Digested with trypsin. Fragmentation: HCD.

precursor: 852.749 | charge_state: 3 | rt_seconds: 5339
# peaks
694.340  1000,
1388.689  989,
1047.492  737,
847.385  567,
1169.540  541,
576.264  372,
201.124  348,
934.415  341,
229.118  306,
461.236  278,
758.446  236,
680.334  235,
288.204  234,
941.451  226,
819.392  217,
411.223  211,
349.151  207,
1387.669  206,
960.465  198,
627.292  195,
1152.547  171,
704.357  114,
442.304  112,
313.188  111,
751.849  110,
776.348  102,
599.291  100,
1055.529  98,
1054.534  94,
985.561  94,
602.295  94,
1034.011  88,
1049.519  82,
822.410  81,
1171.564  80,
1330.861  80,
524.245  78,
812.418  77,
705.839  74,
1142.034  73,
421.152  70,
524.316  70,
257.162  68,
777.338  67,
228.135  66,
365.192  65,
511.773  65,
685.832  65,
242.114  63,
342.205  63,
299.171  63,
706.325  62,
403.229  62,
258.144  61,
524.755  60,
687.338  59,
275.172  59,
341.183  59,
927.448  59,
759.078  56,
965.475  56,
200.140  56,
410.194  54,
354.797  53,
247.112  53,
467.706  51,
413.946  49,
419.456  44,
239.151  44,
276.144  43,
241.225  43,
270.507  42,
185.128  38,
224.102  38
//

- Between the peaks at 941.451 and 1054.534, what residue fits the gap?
  The residue matching the gap of 113.083 is leucine or isoleucine (L/I), residue mass 113.084.

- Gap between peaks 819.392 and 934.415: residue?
  Delta = 115.023; match: aspartate (D) (residue mass 115.027).

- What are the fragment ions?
  internal NL-CO (200.140), internal LS (201.124), internal PSG-H2O (224.102), internal NL (228.135), internal LD (229.118), internal PSG (242.114), y(2)-H2O (257.162), y(2)-NH3 (258.144), y(2) (275.172), internal PSGV (341.183), internal IHN (365.192), y(7)^2 (410.194), y(4) (461.236), y(8)^2 (467.706), y(9)^2 (524.245), y(5) (576.264), a(6) (599.291), y(11)^2 (602.295), b(6) (627.292), y(13)-NH3^2 (685.832), y(6)-NH3 (687.338), y(13)^2 (694.340), y(6) (704.357), b(14)^2 (705.839), y(14)^2 (751.849), y(7) (819.392), y(8) (934.415), b(9) (941.451), y(18)^2 (965.475), y(19)^2 (1034.011), y(9) (1047.492), b(10) (1054.534), b(10) isotope (1055.529), b(11)-NH3 (1152.547), y(13) (1387.669)

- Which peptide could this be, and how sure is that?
  GDGFIHNLSLDPSGVLDDKN(+0.98)GEQK (99%)

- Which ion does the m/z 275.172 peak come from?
  The signal at m/z 275.172 is annotated y(2): the last 2 residues (QK), charge 1+.

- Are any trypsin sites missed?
  Missed after K19; count 1.

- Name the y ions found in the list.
  y2, y4, y5, y6, y7, y8, y9, y11, y13, y14, y18 and y19.